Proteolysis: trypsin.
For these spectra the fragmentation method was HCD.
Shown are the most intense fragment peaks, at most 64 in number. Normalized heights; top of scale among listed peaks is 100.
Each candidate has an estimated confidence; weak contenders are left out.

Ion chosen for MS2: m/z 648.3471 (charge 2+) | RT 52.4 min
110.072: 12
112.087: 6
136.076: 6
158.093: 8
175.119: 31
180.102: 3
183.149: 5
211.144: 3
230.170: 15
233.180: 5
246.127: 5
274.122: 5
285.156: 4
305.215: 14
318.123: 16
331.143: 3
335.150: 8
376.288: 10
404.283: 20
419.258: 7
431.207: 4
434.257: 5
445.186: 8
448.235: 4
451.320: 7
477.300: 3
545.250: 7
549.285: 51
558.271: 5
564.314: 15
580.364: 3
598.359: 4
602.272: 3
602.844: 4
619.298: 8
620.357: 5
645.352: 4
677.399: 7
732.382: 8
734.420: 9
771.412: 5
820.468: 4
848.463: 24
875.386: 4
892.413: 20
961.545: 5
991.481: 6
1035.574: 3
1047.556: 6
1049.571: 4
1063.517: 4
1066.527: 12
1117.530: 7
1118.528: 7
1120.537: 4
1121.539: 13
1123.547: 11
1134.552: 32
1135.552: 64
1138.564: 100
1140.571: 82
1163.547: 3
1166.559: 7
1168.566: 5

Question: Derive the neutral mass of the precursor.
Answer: 1294.680 Da, where the mass equals 2 times (m/z − 1.00728).

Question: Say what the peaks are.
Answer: 175.119 = y1 +R, 335.150 = y2 +C(cam), 448.235 = y3 +I, 619.298 = y5 +GN, 732.382 = y6 +L, 892.413 = y7 +C(cam), 404.283 = b1 +(tmtpro)-V, 564.314 = b2 +C(cam), 677.399 = b3 +L, 734.420 = b4 +G, 848.463 = b5 +N, 961.545 = b6 +I, 158.093 = y1-NH3, 318.123 = y2-NH3, 431.207 = y3-NH3, 545.250 = y4-NH3, 602.272 = y5-NH3, 875.386 = y7-NH3, 376.288 = a1, 820.468 = a5, 285.156 = internal-LGN, 331.143 = internal-C(cam)LG, 445.186 = internal-C(cam)LGN, 112.087 = Imm-R-NH3, 305.215 = cleaved tag

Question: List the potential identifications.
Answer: (tmtpro)-VC(cam)LGNIC(cam)R - 99%